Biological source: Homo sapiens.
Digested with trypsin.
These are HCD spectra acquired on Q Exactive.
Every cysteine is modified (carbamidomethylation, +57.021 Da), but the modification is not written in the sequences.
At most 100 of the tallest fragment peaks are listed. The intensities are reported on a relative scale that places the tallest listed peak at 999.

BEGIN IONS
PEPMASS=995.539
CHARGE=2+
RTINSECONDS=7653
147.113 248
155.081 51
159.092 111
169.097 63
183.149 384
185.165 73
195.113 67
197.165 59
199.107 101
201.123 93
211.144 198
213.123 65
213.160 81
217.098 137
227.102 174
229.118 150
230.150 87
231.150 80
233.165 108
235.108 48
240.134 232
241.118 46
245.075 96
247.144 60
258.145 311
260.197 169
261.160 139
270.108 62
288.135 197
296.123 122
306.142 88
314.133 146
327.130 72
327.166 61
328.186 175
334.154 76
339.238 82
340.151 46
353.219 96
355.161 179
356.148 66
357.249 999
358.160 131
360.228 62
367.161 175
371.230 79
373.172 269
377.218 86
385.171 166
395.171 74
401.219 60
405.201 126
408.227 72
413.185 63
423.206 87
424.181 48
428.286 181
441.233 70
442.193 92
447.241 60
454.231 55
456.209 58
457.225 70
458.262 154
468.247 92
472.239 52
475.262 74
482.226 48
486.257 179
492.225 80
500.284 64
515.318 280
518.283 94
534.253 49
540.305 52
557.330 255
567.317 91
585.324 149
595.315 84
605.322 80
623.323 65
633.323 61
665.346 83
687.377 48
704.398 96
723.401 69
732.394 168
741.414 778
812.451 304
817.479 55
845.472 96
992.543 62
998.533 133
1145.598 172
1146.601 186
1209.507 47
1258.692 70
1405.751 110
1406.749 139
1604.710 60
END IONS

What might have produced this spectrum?
KEDLVFIFWAPESAPLK [99%]

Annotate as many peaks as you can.
y1 (147.113), immonium W (159.092), internal AP (169.097), internal PL-CO (183.149), internal LV-CO (185.165), internal PE-CO (199.107), internal DL-CO (201.123), internal PL (211.144), internal LV (213.160), internal PE (227.102), internal DL (229.118), a2 (230.150), internal FI-CO (233.165), b2-H2O (240.134), b2-NH3 (241.118), internal ED (245.075), internal VF (247.144), b2 (258.145), y2 (260.197), internal FI (261.160), internal PES-H2O (296.123), internal PES (314.133), internal DLV (328.186), internal FW (334.154), y3-H2O (339.238), internal EDL-H2O (340.151), b3-H2O (355.161), b3-NH3 (356.148), y3 (357.249), internal EDL (358.160), internal LVF (360.228), b3 (373.172), internal APES (385.171), internal FIF (408.227), y4 (428.286), internal IFW (447.241), a4 (458.262), b4-H2O (468.247), internal PESAP (482.226), b4 (486.257), y5 (515.318), a5 (557.330), b5-H2O (567.317), b5 (585.324), b11-NH3++ (665.346), a6 (704.398), y7-H2O (723.401), b6 (732.394), y7 (741.414), y8 (812.451), a7 (817.479), b7 (845.472), b8 (992.543), y9 (998.533), y10 (1145.598), y10 isotope (1146.601), y11 (1258.692), y12 (1405.751), y12 isotope (1406.749)

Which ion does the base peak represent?
m/z 357.249 corresponds to y3, i.e. the last 3 residues (PLK), charge 1+.

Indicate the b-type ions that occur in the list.
b2, b3, b4, b5, b6, b7 and b8.

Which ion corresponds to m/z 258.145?
At m/z 258.145 the ion is b2, which denotes the first 2 residues (KE), charge 1+.